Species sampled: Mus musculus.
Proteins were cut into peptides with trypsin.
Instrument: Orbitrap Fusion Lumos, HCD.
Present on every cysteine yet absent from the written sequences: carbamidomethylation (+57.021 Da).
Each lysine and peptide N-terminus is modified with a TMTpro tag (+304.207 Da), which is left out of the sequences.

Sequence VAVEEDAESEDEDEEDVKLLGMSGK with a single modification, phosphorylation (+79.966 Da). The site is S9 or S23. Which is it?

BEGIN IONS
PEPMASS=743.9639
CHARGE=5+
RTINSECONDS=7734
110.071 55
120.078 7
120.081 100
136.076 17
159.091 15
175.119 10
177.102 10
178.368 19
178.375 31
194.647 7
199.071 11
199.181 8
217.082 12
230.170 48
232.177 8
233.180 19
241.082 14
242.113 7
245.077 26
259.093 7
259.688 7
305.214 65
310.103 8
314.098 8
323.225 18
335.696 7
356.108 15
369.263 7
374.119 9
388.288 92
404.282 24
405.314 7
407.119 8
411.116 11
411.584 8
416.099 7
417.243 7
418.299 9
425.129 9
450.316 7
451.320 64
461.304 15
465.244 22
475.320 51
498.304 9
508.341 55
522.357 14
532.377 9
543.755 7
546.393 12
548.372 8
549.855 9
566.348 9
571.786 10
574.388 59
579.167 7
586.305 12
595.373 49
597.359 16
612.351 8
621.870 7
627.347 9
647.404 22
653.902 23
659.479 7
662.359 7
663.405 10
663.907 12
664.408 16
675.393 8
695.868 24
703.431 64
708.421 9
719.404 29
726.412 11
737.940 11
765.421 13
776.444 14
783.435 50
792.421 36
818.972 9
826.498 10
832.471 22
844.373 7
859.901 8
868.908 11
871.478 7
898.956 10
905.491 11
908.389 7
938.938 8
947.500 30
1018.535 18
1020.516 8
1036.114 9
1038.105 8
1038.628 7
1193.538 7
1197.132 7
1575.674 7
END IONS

S9, not S23, is consistent with y(3) at 595.373, y(4) at 726.412 and y(5) at 783.435. The modified residue is S9: VAVEEDAES[+79.9663]EDEDEEDVKLLGMSGK.

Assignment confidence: 99%
Peak annotations: tag ion = 305.21, b(4) = 703.43, y(1) = 451.32, b(3) = 574.39, y(2) = 508.34, b(2) = 475.32, y(5) = 783.44, y(3) = 595.37, b(6) = 947.50, b(1) = 404.28, b(5) = 832.47, internal-DVK = 647.40, b(7) = 1018.54, internal-EED-H2O = 356.11, internal-EDVK = 776.44, y(5)-H2O = 765.42, a(3) = 546.39, y(4) = 726.41, internal-EED = 374.12, internal-KLL = 659.48